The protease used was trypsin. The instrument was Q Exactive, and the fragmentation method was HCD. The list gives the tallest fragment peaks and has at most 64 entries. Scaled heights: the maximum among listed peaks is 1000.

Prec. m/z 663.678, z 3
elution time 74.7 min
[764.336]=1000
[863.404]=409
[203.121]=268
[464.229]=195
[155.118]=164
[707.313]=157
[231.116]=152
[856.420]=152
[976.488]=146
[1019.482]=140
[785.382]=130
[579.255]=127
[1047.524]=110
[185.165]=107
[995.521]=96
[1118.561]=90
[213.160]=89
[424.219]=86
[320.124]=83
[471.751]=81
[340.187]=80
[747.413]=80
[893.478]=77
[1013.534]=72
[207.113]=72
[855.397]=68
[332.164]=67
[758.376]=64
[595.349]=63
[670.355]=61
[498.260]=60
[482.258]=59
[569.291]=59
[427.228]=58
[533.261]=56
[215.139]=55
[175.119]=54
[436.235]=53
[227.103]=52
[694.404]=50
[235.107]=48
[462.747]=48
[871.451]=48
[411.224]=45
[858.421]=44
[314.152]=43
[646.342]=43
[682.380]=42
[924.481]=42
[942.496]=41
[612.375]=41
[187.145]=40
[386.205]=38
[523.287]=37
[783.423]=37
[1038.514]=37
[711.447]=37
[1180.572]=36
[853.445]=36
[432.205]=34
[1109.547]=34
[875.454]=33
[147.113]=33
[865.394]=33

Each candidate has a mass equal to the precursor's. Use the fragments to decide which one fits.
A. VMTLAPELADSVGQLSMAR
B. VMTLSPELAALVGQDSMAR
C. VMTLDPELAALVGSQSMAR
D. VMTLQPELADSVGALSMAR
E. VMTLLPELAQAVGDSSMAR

B
b and y ions that find a matching peak: 4 for A, 16 for B, 4 for C, 5 for D and 4 for E.

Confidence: firm, 99%
Ion assignments:
175.119,y1
185.165,LV-CO internal
187.145,TL-CO internal
203.121,a2
213.160,LV internal
215.139,TL internal
227.103,PE internal
231.116,b2
314.152,b3-H2O
332.164,b3
340.187,PEL internal
411.224,PELA internal
432.205,y8^2
464.229,y4
482.258,PELAA internal
579.255,y5
595.349,PELAAL internal
707.313,y6
758.376,b7
764.336,y7
853.445,b8-H2O
863.404,y8
871.451,b8
924.481,b9-H2O
942.496,b9
976.488,y9
995.521,b10-H2O
1013.534,b10
1047.524,y10
1118.561,y11
Probable co-eluting peptide: NGPVEGAFTVYADFVNYK (3+, m/z 664.32): y1 147.113, y3 424.219, y4 523.287, y5 670.355, y6 785.382, y7 856.420, y8 1019.482